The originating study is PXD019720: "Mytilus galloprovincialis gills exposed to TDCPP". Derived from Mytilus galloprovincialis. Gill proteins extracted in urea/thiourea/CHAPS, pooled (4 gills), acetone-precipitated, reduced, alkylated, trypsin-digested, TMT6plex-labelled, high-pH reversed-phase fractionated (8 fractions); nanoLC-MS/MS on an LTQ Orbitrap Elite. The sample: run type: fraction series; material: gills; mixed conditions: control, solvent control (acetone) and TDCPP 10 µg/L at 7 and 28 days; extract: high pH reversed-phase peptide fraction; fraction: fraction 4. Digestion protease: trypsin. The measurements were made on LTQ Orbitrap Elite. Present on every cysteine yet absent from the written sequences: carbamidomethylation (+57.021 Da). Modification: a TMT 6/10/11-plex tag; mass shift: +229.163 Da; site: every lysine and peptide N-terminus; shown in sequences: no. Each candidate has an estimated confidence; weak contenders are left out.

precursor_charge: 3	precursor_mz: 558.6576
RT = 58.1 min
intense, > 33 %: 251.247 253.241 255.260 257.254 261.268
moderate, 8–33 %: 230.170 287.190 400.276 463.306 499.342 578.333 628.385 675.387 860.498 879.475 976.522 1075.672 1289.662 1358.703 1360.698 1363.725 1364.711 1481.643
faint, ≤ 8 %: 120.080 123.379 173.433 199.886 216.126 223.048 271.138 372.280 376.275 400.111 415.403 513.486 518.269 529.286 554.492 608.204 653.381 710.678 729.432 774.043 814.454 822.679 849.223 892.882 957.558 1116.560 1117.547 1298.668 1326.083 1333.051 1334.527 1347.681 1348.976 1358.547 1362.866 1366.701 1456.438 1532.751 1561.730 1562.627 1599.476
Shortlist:
1. GIVETNRPDSK, probability 99%
Chemical formula: C66[13C]8H126N18[15N]2O23
Monoisotopic mass: 1672.9514 Da
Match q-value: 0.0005
Protein match: 26S proteasome non-ATPase regulatory subunit 6 (MGAL_10B040323, A0A8B6GPF1)
Protein positions: 186-196
Species: Mytilus galloprovincialis
Order not fixed by the main ion series: N6-R7
Labelled peaks: 230.170 cleaved tag; 287.190 b1; 372.280 a2; 376.275 y1; 400.276 b2; 463.306 y2; 499.342 b3; 578.333 y3; 628.385 b4; 675.387 y4; 729.432 b5; 814.454 y5-NH3
Looks chimeric with: RPTDPPEYNK, charge 3, m/z 558.98; its peaks: 653.381 y3; 879.475 y5; 976.522 y6; 1289.662 y9